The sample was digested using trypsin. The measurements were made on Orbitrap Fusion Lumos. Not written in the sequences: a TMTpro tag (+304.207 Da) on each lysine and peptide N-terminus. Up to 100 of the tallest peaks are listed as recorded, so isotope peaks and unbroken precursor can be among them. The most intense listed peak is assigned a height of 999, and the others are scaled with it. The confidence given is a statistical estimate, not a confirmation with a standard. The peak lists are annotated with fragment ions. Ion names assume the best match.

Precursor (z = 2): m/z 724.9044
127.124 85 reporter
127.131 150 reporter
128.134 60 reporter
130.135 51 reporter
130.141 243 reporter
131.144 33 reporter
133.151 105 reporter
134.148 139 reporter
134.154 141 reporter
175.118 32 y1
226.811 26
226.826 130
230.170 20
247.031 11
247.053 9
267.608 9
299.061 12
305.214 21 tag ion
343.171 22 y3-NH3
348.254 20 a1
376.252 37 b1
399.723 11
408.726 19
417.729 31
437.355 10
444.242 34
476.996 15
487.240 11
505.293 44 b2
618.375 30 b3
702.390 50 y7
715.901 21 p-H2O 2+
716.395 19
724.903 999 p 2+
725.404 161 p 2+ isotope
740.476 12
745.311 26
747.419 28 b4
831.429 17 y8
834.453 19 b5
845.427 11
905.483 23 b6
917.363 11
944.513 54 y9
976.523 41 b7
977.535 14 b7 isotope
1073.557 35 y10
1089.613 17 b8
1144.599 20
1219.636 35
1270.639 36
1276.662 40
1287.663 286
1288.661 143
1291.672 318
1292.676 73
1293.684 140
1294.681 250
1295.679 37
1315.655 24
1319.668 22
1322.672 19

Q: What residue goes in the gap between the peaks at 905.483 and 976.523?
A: Delta = 71.040; match: alanine (A) (residue mass 71.037).

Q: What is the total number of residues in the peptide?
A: 11 residues long.

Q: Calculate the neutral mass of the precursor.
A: Evaluating 2 × (m/z − 1.00728) gives 1447.794 Da.

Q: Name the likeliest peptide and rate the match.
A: AELESAALNAR (near certain, 99%)

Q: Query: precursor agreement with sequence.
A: The error is -0.9 ppm relative to the theoretical m/z of 724.9050.

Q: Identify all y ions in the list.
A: y1, y7, y8, y9 and y10.

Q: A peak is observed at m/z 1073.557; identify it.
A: m/z 1073.557 represents y10, namely the last 10 residues (ELESAALNAR), charge 1+.

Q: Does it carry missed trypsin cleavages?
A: No.